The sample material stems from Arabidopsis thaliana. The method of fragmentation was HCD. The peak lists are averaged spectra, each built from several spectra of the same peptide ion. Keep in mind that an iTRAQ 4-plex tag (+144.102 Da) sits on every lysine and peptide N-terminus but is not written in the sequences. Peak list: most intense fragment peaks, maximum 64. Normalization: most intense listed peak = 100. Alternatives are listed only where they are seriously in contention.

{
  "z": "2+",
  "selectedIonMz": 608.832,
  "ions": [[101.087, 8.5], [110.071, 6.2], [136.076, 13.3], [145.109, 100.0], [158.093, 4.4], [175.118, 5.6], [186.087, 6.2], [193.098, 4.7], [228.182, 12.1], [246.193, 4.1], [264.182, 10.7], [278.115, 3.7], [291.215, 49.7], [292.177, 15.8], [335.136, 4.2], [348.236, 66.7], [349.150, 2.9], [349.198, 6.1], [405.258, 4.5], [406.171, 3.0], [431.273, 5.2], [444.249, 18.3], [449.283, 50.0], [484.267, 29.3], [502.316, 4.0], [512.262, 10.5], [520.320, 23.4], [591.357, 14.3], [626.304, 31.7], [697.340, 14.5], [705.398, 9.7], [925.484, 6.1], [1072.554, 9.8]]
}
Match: FGYNAATGK (confident)
PTMs: only the fixed ones
Calculated mass: 1215.6492 Da
Matched intensity: 87%
Backbone bonds with an ion: 8 of 8
Stretches of unproven order: none
Assignments:
145.109	cleaved tag
348.236	y2
449.283	y3
291.215	y1
626.304	b4
484.267	a3
520.320	y4
292.177	b1
697.340	b5
591.357	y5
136.076	immonium Y
264.182	a1
512.262	b3
705.398	y6
186.087	int NA
349.198	b2
925.484	y8
431.273	y3-H2O
158.093	int NA-CO
335.136	int GYN
502.316	y4-H2O
278.115	int YN
406.171	int GYNA
349.150	int YNA